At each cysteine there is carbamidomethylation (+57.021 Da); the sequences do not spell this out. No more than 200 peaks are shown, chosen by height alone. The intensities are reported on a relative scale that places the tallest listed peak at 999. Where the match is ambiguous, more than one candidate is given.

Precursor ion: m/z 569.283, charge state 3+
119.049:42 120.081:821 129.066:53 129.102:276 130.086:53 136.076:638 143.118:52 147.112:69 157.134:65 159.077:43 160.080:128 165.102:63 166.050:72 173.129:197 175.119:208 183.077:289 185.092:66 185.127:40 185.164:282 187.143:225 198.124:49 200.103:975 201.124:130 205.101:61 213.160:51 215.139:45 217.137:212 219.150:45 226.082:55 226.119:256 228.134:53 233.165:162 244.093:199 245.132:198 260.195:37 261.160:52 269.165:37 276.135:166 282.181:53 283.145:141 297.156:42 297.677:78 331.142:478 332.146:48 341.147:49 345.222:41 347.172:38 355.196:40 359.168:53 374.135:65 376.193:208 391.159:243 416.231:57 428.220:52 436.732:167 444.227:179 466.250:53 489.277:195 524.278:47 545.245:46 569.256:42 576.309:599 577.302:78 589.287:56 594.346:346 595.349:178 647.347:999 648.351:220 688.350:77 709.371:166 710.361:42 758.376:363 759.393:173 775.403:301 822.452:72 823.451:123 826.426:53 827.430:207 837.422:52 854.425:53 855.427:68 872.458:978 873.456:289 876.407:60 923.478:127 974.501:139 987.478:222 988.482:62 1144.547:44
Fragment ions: 175.12 y1 | 376.19 y3 | 489.28 y4 | 576.31 y5 | 647.35 y6 | 775.40 y7 | 872.46 y8 | 436.73 y8^2 | 987.48 y9 | 688.35 y12^2 | 200.10 b2 | 331.14 b3 | 444.23 b4 | 359.17 y3-17 | 758.38 y7-17 | 855.43 y8-17 | 428.22 y8-17^2 | 183.08 b2-17 | 416.23 a4 | 159.08 int AS | 173.13 int SL-28 | 198.12 int PQ-28 | 201.12 int SL | 217.14 int MI-28 | 226.12 int PQ | 228.13 int LN | 233.17 int IF-28 | 244.09 int QD | 245.13 int MI | 261.16 int IF | 276.14 int FQ | 297.16 int PQA | 341.15 int QDP | 391.16 int FQD | 120.08 immonium F | 332.15 b3 M+1 | 648.35 y6 M+1 | 873.46 y8 M+1 | 988.48 y9 M+1
Top candidate: AQMIFQDPQASLNSR (confidence 99%)
Calculated mass: 1704.8254 Da
Intensity explained: 66%
Bond coverage: 11 of 14
Source protein: Oligopeptide transport ATP-binding protein OppF (oppF, P72479)
Protein positions: 92-106
Taxon: Streptococcus mutans
Observed mass: 1704.827 Da
Order not shown by the fragments: A1-Q2, F5-Q6, N13-S14

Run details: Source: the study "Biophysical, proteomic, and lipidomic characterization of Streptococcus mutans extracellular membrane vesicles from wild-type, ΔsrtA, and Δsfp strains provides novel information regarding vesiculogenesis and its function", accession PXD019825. Organism of origin: Streptococcus mutans serotype C. The sample: material: cytoplasmic membrane; medium: Terleckyj defined medium; genotype: srtA deletion. The peptides come from proteins digested with trypsin. Instrument for these spectra: Q Exactive HF.